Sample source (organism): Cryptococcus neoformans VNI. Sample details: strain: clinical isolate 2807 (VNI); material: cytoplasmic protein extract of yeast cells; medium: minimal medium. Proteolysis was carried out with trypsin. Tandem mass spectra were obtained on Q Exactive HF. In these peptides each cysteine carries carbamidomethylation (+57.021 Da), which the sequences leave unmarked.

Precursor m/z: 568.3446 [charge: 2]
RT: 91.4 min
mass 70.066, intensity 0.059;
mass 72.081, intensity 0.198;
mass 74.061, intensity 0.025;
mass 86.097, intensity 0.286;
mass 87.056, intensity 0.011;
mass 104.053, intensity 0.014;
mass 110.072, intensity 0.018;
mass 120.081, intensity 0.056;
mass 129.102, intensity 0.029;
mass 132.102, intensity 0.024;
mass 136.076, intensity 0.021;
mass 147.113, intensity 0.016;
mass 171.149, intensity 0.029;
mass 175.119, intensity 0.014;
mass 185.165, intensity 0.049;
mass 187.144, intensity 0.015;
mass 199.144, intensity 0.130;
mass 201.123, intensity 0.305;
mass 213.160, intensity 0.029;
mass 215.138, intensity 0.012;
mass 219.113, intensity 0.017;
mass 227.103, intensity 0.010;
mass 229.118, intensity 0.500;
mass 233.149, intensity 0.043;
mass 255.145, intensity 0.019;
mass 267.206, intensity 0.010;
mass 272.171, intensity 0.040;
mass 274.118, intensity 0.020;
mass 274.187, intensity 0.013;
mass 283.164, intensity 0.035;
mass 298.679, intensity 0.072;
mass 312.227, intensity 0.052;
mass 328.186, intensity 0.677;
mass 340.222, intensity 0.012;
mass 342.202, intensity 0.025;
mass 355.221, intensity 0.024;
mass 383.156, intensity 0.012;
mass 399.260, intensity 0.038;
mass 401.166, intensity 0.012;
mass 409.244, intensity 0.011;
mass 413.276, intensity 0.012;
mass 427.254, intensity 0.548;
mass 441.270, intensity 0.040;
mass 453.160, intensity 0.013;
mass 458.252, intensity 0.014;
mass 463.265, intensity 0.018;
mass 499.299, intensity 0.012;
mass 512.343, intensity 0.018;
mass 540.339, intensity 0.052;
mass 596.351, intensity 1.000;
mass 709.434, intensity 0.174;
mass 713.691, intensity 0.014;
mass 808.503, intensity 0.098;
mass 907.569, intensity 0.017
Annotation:
147.113: y1
808.503: y7
907.569: y8
229.118: b2
328.186: b3
129.102: y1-H2O
413.276: y4-NH3
201.123: a2
185.165: int(LV-CO)
213.160: int(LV)
72.081: immonium V
86.097: immonium L/I
110.072: immonium H
Rank 1: DLVHQIVLAK - 80% or something else - 20%